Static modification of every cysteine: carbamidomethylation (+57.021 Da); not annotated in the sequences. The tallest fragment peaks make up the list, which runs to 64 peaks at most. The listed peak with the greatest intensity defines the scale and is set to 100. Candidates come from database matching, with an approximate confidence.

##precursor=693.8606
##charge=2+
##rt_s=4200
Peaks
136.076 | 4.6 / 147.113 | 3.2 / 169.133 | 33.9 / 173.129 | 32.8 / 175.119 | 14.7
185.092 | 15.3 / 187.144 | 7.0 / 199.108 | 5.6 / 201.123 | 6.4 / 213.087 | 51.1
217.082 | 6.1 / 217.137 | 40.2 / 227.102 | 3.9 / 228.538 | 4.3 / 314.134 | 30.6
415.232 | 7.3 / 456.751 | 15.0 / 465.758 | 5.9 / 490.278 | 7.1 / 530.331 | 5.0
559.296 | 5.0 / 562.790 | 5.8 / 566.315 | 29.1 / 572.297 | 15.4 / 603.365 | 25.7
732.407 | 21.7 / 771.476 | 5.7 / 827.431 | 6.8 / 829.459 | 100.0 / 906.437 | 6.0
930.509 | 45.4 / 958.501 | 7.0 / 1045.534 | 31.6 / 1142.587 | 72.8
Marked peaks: y7 829.459; y10 1142.587; int. PD 213.087; y8 930.509; a2 217.137; y9 1045.534; int. PDT 314.134; y5 603.365; y6 732.407; int. PD-CO 185.092; y8-H2O^2 456.751; y1 175.119; y7^2 415.232; y4 490.278; int. DT 217.082; y8^2 465.758; y10-H2O^2 562.790; int. TP 199.108; int. PE 227.102
Call: IMPDTPEIMLAR (near certain)
PTMs: none
Molecular formula: C60H103N15O18S2
Monoisotopic mass: 1385.7047 Da
Precursor error: +1.4 ppm
Source protein: Nebulin (Neb, A0A571BF58)
Organism: Mus musculus

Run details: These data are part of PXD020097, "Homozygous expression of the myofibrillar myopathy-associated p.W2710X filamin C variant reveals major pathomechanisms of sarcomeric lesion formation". The sample under study is from Mus musculus. The sample: material: soleus muscle fiber sarcoplasm, laser-microdissected; extract: tryptic digest. Proteolysis was carried out with trypsin. Run on Q Exactive.